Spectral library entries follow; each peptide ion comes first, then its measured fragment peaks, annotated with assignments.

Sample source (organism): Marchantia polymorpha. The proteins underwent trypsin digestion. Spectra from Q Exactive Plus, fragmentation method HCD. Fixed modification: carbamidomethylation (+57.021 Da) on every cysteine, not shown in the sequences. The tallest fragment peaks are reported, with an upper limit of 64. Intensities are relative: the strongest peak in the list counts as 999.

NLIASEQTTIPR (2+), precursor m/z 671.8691
101.072 19 imm. Q
103.498 28
104.053 15
110.072 15
111.384 16
111.392 49
120.081 29
123.956 19
129.102 32
130.086 15
136.075 40
141.103 17
147.112 27
155.118 57
157.133 36 internal-IA-CO
173.128 23
175.119 71 y_1
183.113 93
183.148 15
185.128 47 internal-IA
199.180 20 internal-LI-CO
200.120 24
200.139 796 a_2
200.159 16
203.121 15
211.108 15 b_2-NH3
227.174 21 internal-LI
228.134 657 b_2
255.144 29 y_2-NH3
272.171 380 y_2
282.180 39
296.196 16
299.172 18
313.222 39 a_3
323.207 35 b_3-H2O
324.192 35 b_3-NH3
341.218 415 b_3
385.255 57 y_3
412.255 44 b_4
457.240 16 y_8-H2O 2+
473.563 14
486.302 40 y_4
549.300 20 y_10-H2O 2+
587.348 83 y_5
641.303 16
654.291 15
662.409 15
715.407 163 y_6
844.454 140 y_7
912.442 16
913.468 36 y_8-H2O
914.454 16 y_8-NH3
925.385 22
931.483 480 y_8
938.464 21
958.488 22 b_9
984.504 64 y_9-H2O
1002.520 999 y_9
1002.708 17
1066.512 25
1067.310 15
1067.992 18
1113.451 33
1115.604 433 y_10
Probability: 99%

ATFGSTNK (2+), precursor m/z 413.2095
100.076 302
101.071 66
110.060 125
112.087 91
115.087 261
120.081 999 imm. F
127.086 140
129.066 74
129.102 438 y_1-H2O
130.086 129 y_1-NH3
136.075 155
143.081 276
145.097 544 a_2
147.113 273 y_1
155.081 93 b_2-H2O
157.061 111
158.092 56
162.091 53
171.112 61
173.092 355 b_2
175.072 69
175.119 172
203.066 60
205.097 80
207.113 724
216.097 76
221.128 176
231.113 52
234.144 164
235.107 93
249.123 54
257.161 54
258.145 121
261.156 159 y_2
271.176 70
275.170 73
277.591 82
327.166 142 y_6 2+
345.174 55 y_3-NH3
352.654 53
361.169 572
361.666 200
362.203 85 y_3
374.172 67
382.180 223
382.676 165
383.179 272
391.184 569
404.192 147
449.235 123 y_4
464.236 134
488.244 78 y_5-H2O
496.249 155
506.257 697 y_5
519.250 53
534.248 55
592.294 319
609.287 67
611.277 136
653.209 59
653.323 715 y_6
682.314 242
696.241 136
754.365 85 y_7
Probability: 99%